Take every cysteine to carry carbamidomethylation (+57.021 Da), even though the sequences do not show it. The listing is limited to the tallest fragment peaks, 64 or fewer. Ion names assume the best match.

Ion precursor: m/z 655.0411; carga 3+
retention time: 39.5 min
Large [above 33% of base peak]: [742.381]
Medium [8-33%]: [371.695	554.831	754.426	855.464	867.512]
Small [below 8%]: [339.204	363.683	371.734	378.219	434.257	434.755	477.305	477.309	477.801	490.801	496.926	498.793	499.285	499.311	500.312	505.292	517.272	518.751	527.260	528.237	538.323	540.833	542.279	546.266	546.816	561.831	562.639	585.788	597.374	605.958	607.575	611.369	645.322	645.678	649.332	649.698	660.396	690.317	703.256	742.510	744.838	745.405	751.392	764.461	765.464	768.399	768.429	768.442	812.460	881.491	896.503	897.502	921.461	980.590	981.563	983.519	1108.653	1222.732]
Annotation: 517.272 y4, 645.322 y5 +Q, 742.381 y6 +P, 371.695 y6^2, 855.464 y7 +I, 983.519 y8 +Q, 754.426 b8, 867.512 b9 +I, 434.257 b9^2, 980.590 b10 +L, 490.801 b10^2, 1108.653 b11 +Q, 554.831 b11^2, 611.369 b12^2 +I, 477.309 b5-H2O, 339.204 int QIP, 527.260 int PGGMAI, 434.755 b9^2 M+1
Ranked matches:
- VLKPGGMAILQIPQDLNR, probable
Molecular formula: C87H151N25O24S; Precursor error: -3.6 ppm; Matched intensity: 67%; Bonds covered: 7 of 17; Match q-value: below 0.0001; Neutral mass: 1962.101 Da

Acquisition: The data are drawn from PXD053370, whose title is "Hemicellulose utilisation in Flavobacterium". Sample species: Flavobacterium sp. F52. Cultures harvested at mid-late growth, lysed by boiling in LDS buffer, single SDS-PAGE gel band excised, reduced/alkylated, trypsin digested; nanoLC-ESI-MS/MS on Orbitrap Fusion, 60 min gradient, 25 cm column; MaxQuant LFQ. Sample details: strain: DSM2064 (UW101); material: whole cells; medium: minimal A medium with xyloglucan. The protease used was trypsin. Instrument = Orbitrap Fusion.